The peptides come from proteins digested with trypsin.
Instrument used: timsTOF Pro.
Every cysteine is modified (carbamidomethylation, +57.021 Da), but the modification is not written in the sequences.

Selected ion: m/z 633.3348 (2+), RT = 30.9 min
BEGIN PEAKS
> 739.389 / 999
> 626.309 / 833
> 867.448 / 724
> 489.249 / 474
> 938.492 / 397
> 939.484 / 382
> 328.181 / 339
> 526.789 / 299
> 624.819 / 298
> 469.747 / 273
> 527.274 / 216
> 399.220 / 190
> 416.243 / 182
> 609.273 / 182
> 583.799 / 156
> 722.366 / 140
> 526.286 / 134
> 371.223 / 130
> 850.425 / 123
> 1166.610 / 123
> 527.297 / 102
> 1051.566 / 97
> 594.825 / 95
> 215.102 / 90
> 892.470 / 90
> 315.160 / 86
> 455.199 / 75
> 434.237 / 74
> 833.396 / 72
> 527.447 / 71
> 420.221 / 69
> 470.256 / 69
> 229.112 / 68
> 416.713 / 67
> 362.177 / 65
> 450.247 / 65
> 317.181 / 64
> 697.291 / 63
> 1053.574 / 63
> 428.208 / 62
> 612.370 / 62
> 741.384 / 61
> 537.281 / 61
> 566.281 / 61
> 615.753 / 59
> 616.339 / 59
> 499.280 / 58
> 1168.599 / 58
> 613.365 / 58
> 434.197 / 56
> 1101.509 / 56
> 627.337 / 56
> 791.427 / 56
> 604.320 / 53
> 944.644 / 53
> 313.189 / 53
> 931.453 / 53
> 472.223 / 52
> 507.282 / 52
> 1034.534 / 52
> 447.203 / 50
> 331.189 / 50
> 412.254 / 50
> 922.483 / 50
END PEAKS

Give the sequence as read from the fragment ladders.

Neutral mass 1264.655 Da (precursor m/z 633.3348, 2+).

y series, read from the C-terminus, starting from water plus a proton (19.018):
y 489.249: +470.231 = a gap that this step does not resolve
y 626.309: +137.060 = H
y 739.389: +113.080 = L/I
y 867.448: +128.059 = Q
y 938.492: +71.044 = A
y 1051.566: +113.074 = L/I
y 1166.610: +115.044 = D
From the last y ion to the whole peptide (MH+): 99.05 = V

b series from the N-terminal end, starting value H+ (1.007):
b2 215.102: +214.095 = a gap, perhaps D + V
b3 328.181: +113.079 = L/I
b4 399.220: +71.039 = A
b5 527.274: +128.054 = Q

Result: VDLAQLH[470.231 Da], incomplete where a mass is shown. L = Leu or Ile.

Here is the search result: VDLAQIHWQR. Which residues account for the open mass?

- WQR: calculated 470.239, observed 470.231
The peptide's calculated mass is 1264.668 Da.

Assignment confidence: 99%
Ions assigned: {"215.102": "b2", "328.181": "b3", "371.223": "a4", "399.220": "b4", "428.208": "internal-DLAQ", "469.747": "y7^2", "472.223": "y3-NH3", "489.249": "y3", "499.280": "a5", "526.286": "y8^2", "527.274": "b5", "537.281": "b9-H2O^2", "583.799": "y9^2", "609.273": "y4-NH3", "624.819": "prec-NH3^2", "626.309": "y4", "722.366": "y5-NH3", "739.389": "y5", "850.425": "y6-NH3", "867.448": "y6", "938.492": "y7", "1034.534": "y8-NH3", "1051.566": "y8", "1166.610": "y9"}